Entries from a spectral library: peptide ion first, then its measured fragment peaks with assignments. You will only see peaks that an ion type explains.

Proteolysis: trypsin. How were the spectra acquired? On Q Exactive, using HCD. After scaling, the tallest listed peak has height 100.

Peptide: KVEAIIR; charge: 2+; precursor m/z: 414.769
72.082: 20.1 [imm V] / 84.045: 11.3 [imm E-H2O] / 84.081: 100.0 [imm K-NH3] / 86.097: 64.4 [imm L/I]
101.108: 10.9 [a1+] / 102.055: 6.4 [imm E] / 112.087: 6.5 [imm R-NH3] / 158.092: 5.9 [y1-NH3+]
175.119: 32.8 [y1+] / 211.144: 8.2 [b2-NH3+] / 228.170: 5.8 [b2+] / 401.287: 4.8 [y3+]
406.256: 19.0 [prec-NH3++] / 601.366: 52.9 [y5+] / 700.434: 28.6 [y6+]
Certainty: high

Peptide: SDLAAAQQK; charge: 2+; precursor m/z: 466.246
84.045: 2.4 [imm Q-NH3] / 84.081: 2.7 [imm K-NH3] / 86.097: 100.0 [imm L/I] / 101.072: 2.7 [imm Q]
129.102: 9.9 [y1-H2O+] / 130.086: 2.0 [y1-NH3+] / 143.082: 1.7 [int. AA] / 147.113: 10.1 [y1+]
157.134: 8.0 [int. LA-CO] / 175.072: 9.9 [a2+] / 185.128: 8.0 [int. LA] / 200.103: 4.7 [int. AQ]
203.066: 21.7 [b2+] / 257.160: 2.7 [y2-H2O+] / 258.144: 5.4 [y2-NH3+] / 275.171: 8.3 [y2+]
316.150: 22.3 [b3+] / 342.175: 4.7 [int. AAAQ] / 385.220: 4.4 [y3-H2O+] / 386.203: 4.9 [y3-NH3+]
399.196: 1.8 [int. AAQQ] / 474.267: 16.5 [y4+] / 545.304: 39.2 [y5+] / 599.313: 2.6 [y6-NH3+]
616.341: 42.0 [y6+] / 729.425: 11.6 [y7+]
Certainty: high

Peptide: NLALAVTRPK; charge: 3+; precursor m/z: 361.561
84.081: 19.2 [imm K-NH3] / 86.097: 100.0 [imm L/I] / 87.056: 8.3 [a1+] / 112.087: 5.2 [imm R-NH3]
129.102: 20.3 [y1-H2O+] / 130.086: 6.3 [y1-NH3+] / 147.113: 13.3 [y1+] / 200.139: 26.6 [a2+]
228.134: 6.1 [b2+] / 256.165: 5.4 [int. ALA] / 300.695: 7.2 [y5++] / 336.213: 11.4 [y6++]
392.755: 8.5 [y7++] / 501.314: 17.4 [y4+] / 600.382: 12.8 [y5+] / 671.419: 22.0 [y6+]
Certainty: high

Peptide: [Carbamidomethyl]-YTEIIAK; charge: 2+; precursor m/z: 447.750
84.082: 5.5 [imm K-NH3] / 86.097: 10.9 [imm L/I] / 102.055: 1.2 [imm E] / 129.102: 10.1 [y1-H2O+]
130.086: 6.7 [y1-NH3+] / 136.076: 16.1 [imm Y] / 147.113: 12.1 [y1+] / 193.097: 100.0 [a1+]
200.139: 3.7 [y2-H2O+] / 203.102: 2.1 [int. TE-CO] / 215.139: 1.3 [int. EI-CO] / 218.150: 16.9 [y2+]
231.097: 3.6 [int. TE] / 243.134: 2.7 [int. EI] / 294.145: 4.0 [a2+] / 322.139: 3.4 [b2+]
331.233: 10.2 [y3+] / 344.182: 8.3 [int. TEI] / 356.218: 2.0 [int. EII] / 433.170: 2.9 [b3-H2O+]
444.318: 5.5 [y4+] / 451.181: 3.7 [b3+] / 555.349: 2.6 [y5-H2O+] / 564.267: 2.3 [b4+]
573.361: 18.1 [y5+] / 674.410: 19.1 [y6+]
Certainty: fairly high

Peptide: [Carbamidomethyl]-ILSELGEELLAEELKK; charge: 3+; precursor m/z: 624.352
129.102: 8.0 [y1-H2O+] / 143.118: 100.0 [a1+] / 147.113: 6.2 [y1+] / 157.133: 4.9 [int. LA-CO]
171.112: 3.4 [b1+] / 185.129: 3.9 [int. LA] / 187.072: 4.0 [int. GE] / 189.087: 4.8 [int. SE-CO]
201.123: 4.7 [int. LS] / 217.082: 11.6 [int. SE] / 256.202: 41.9 [a2+] / 275.208: 4.5 [y2+]
284.196: 8.8 [b2+] / 312.156: 3.9 [int. LSE-H2O] / 330.168: 5.6 [int. LSE] / 429.199: 4.6 [int. ELGE]
482.262: 4.6 [b4-H2O+] / 500.273: 5.4 [b4+] / 517.333: 5.2 [y4+] / 613.353: 4.6 [b5+]
629.848: 8.0 [y11++] / 646.376: 8.3 [y5+] / 670.378: 3.4 [b6+] / 686.390: 13.1 [y12++]
717.414: 27.3 [y6+] / 750.917: 3.4 [y13++] / 794.428: 36.5 [y14++] / 799.420: 3.8 [b7+]
830.498: 20.0 [y7+] / 850.969: 14.5 [y15++] / 928.463: 7.0 [b8+] / 943.586: 10.0 [y8+]
1072.630: 8.3 [y9+] / 1201.670: 4.0 [y10+] / 1258.690: 12.4 [y11+] / 1371.776: 3.6 [y12+]
Certainty: fairly high

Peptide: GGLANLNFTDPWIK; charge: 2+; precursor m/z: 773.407
120.081: 93.9 [imm F] / 129.102: 29.0 [y1-H2O+] / 130.086: 14.3 [y1-NH3+] / 147.113: 28.5 [y1+]
200.139: 17.0 [a3+] / 228.134: 60.9 [b3+] / 242.150: 15.4 [int. GLA] / 299.172: 26.4 [b4+]
396.188: 43.8 [b5-NH3+] / 509.271: 22.2 [b6-NH3+] / 543.330: 100.0 [y4+] / 759.410: 25.8 [y6+]
764.401: 50.3 [prec-H2O++] / 906.473: 35.4 [y7+] / 1020.516: 69.4 [y8+] / 1133.599: 25.2 [y9+]
1247.654: 21.7 [y10+]
Certainty: high